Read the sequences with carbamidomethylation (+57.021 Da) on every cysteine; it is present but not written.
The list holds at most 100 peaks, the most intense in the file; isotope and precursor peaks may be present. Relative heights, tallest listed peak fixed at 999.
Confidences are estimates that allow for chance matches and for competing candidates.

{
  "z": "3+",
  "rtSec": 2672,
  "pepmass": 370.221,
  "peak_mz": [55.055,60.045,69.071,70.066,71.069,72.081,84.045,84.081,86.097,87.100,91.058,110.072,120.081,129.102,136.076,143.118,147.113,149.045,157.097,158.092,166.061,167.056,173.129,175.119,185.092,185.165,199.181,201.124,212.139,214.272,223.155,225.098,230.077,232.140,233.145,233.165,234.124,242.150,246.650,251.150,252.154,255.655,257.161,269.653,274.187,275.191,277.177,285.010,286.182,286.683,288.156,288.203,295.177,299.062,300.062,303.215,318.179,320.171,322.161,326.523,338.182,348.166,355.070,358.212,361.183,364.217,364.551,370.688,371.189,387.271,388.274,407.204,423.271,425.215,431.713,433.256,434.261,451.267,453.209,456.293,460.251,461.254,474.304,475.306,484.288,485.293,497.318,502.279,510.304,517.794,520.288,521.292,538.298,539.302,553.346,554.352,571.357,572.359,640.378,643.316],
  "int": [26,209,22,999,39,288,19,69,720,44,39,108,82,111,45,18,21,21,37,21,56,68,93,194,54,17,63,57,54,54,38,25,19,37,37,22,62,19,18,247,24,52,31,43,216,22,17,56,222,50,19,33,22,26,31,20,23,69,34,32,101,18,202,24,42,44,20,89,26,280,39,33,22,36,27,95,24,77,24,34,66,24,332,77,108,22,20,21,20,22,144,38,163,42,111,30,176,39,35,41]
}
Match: LHSISPSLVR (0.99)
Mods: none; Chemical formula: C49H85N15O14; Bonds covered: 8 of 9; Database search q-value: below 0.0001; Protein: NADH-ubiquinone oxidoreductase 78 kDa subunit, mitochondrial (CNAG_03629, J9VFK3); Neutral mass: 1107.641 Da; Order taken from the database: L1-H2
Fragment assignments: [(60.05, "immonium S"), (70.07, "immonium P"), (71.07, "immonium P 13C"), (72.08, "immonium V"), (86.10, "immonium L/I"), (87.10, "immonium L/I 13C"), (110.07, "immonium H"), (157.10, "SP-CO internal"), (158.09, "y1-NH3"), (173.13, "SI-CO internal"), (175.12, "y1"), (185.09, "SP internal"), (201.12, "SI internal"), (223.16, "a2"), (225.10, "HS internal"), (251.15, "b2"), (252.15, "b2 13C"), (257.16, "y2-NH3"), (269.65, "b5 2+"), (274.19, "y2"), (275.19, "y2 13C"), (277.18, "y5-H2O 2+"), (286.18, "y5 2+"), (286.68, "y5 2+ 13C"), (288.16, "SIS internal"), (318.18, "b6 2+"), (320.17, "b3-H2O"), (338.18, "b3"), (364.22, "precursor-H2O 3+"), (364.55, "precursor-H2O 3+ 13C"), (387.27, "y3"), (388.27, "y3 13C"), (423.27, "a4"), (425.22, "HSIS internal"), (433.26, "b4-H2O"), (434.26, "b4-H2O 13C"), (451.27, "b4"), (456.29, "y4-H2O"), (474.30, "y4"), (475.31, "y4 13C"), (510.30, "a5"), (520.29, "b5-H2O"), (521.29, "b5-H2O 13C"), (538.30, "b5"), (539.30, "b5 13C"), (553.35, "y5-H2O"), (554.35, "y5-H2O 13C"), (571.36, "y5"), (572.36, "y5 13C"), (640.38, "y6-H2O")]

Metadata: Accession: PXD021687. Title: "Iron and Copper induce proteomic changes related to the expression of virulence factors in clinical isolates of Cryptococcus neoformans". The material is from Cryptococcus neoformans VNI. Recorded for this sample: strain: clinical isolate 2807 (VNI); material: cytoplasmic protein extract of yeast cells; medium: minimal medium. Digestion was done with trypsin. Data acquired on Q Exactive HF.